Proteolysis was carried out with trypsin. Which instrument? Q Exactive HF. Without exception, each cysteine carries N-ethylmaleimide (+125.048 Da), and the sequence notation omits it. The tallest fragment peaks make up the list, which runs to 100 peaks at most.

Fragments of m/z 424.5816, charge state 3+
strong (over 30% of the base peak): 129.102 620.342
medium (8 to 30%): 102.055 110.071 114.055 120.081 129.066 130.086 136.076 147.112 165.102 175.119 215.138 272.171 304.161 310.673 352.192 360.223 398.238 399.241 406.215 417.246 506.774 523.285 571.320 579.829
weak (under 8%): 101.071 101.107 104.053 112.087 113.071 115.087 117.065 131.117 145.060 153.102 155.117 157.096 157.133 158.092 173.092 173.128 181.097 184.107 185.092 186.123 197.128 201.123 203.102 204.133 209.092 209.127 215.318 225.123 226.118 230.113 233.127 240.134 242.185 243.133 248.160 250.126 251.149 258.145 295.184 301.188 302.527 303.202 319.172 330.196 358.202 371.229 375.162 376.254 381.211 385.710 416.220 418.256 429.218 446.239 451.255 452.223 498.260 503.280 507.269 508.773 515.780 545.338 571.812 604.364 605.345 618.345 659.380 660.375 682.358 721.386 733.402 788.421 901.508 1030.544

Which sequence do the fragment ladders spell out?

Neutral mass 1270.723 Da (precursor m/z 424.5816, 3+).

y ions: C-terminus first, starting mass water plus a proton (19.018):
y1 175.119: +156.101 = R
y2 304.161: +129.042 = E
y3 417.246: +113.085 = L/I
y4 545.338: +128.092 = K
y5 659.380: +114.042 = N
y6 788.421: +129.041 = E
y7 901.508: +113.087 = L/I
y8 1030.544: +129.036 = E
Remaining mass between the last y ion and MH+: 241.19 = possibly K + L/I (order not shown)

Here is the b series, read from the N-terminus and starting from a proton (1.007):
b2 242.185: +241.178 = possibly K + L/I (order not shown)
b3 371.229: +129.044 = E

Result: [gap 241.178]ELENKLER, incomplete where a mass is shown. I and L are not distinguished.

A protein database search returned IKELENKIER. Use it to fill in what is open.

IK accounts for the 241.178 gap (calc. 241.179).
Whole peptide: calculated 1270.725 Da, measured 1270.723.

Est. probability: 99%
Peak annotations: immonium K at 101.107 | immonium E at 102.055 | immonium R-NH3 at 112.087 | y1-NH3 at 158.092 | y1 at 175.119 | y3²⁺ at 209.127 | b2 at 242.185 | y2 at 304.161 | y5²⁺ at 330.196 | b3 at 371.229 | y6-H2O²⁺ at 385.710 | y3-H2O at 399.241 | y3 at 417.246 | y7²⁺ at 451.255 | y8-H2O²⁺ at 506.774 | y8-NH3²⁺ at 507.269 | y8²⁺ at 515.780 | y4 at 545.338 | y9-NH3²⁺ at 571.320 | y9²⁺ at 579.829 | y5 at 659.380 | y6 at 788.421 | y7 at 901.508 | y8 at 1030.544
Apparently also in the isolation window: GATPYGGVK [z=2] - b2 at 129.066 | y1 at 147.112 | b3 at 230.113 | y3 at 303.202 | y4 at 360.223 | y5 at 523.285 | y6 at 620.342 | y7 at 721.386